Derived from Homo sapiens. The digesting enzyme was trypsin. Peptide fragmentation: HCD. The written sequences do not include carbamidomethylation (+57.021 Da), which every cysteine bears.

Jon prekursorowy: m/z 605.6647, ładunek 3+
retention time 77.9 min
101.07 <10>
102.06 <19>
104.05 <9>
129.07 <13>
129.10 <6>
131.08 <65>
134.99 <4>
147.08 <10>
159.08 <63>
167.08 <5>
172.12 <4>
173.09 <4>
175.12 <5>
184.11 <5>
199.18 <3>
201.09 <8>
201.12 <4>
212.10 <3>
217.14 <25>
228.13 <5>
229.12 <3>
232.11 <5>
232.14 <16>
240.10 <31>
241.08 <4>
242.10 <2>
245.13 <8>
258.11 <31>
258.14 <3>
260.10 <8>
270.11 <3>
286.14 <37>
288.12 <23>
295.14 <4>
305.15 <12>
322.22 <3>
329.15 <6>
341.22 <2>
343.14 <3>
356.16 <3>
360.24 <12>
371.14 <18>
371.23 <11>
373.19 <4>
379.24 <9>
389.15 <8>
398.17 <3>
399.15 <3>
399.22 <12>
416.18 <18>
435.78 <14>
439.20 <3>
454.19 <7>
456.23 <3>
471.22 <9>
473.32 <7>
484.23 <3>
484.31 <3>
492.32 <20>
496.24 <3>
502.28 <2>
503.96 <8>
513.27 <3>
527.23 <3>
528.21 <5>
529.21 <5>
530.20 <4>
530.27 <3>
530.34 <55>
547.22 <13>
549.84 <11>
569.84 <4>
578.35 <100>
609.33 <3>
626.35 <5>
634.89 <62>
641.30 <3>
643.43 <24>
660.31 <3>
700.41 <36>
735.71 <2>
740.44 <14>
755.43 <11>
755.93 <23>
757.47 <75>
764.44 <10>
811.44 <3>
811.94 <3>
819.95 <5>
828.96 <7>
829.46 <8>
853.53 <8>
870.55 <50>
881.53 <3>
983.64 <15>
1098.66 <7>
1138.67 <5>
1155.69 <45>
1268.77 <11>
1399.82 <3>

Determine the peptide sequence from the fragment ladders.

Neutral precursor mass: 1813.972 Da, from m/z 605.6647 at charge 3+.

y ladder as read from the C-terminus, with water plus a proton (19.018) as the base:
y1 175.12: +156.10 = R
y2 232.14: +57.02 = G
y3 360.24: +128.10 = K
y4 473.32: +113.08 = L/I
y5 530.34: +57.02 = G
y6 643.43: +113.09 = L/I
y7 757.47: +114.04 = N
y8 870.55: +113.08 = L/I
y9 983.64: +113.09 = L/I
y10 1098.66: +115.02 = D
y11 1155.69: +57.03 = G
y12 1268.77: +113.08 = L/I
Intact peptide (MH+) less the final y ion: 546.21 = a stretch that the mass alone does not identify

Series: b; read from: N-terminus; start: a proton (1.007):
b2 159.08: +158.07 = a gap that could be A + S, or G + T
b3 288.12: +129.04 = E
b4 416.18: +128.06 = Q
b5 547.22: +131.04 = M
b6 660.31: +113.09 = L/I

Reading, N- to C-terminus: [gap 158.07]EQMLGDLLNLGLKGR (unresolved stretches are given as masses). Read L as L or I.

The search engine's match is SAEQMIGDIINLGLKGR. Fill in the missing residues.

158.07: SA, 158.069 by calculation
Total: 1813.972 Da calculated, 1813.972 Da from the precursor.

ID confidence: 99%
Peak labels: 578.35 y11++, 757.47 y7, 131.08 a2, 159.08 b2, 634.89 y12++, 530.34 y5, 870.55 y8, 1155.69 y11, 286.14 int(IGD), 700.41 y13++, 258.11 int(EQ), 240.10 int(EQ-H2O), 217.14 int(MI-CO), 643.43 y6, 755.93 y14-NH3++, 288.12 b3, 492.32 y9++, 102.06 imm(E), 371.14 int(EQM-H2O), 416.18 b4, 232.14 y2, 983.64 y9, 435.78 y8++, 740.44 y7-NH3, 547.22 b5, 360.24 y3, 399.22 int(IGDI), 549.84 y10++, 1268.77 y12, 755.43 y14-H2O++, 764.44 y14++, 101.07 imm(Q), 379.24 y7++, 104.05 imm(M), 260.10 int(QM), 245.13 int(MI), 853.53 y8-NH3, 389.15 int(EQM), 829.46 y15++ M+1, 201.09 int(AE), 473.32 y4, 1098.66 y10, 828.96 y15++, 329.15 int(AEQ), 529.21 b5-H2O, 819.95 y15-H2O++, 232.11 int(QM-CO), 228.13 int(IN), 175.12 y1, 1138.67 y11-NH3, 173.09 int(AE-CO), 569.84 y11-NH3++, 201.12 int(DI-CO), 373.19 int(QMI), 270.11 b3-H2O, 398.17 b4-H2O, 660.31 b6, 229.12 int(DI), 399.15 b4-NH3, 322.22 y6++, 341.22 int(IIN)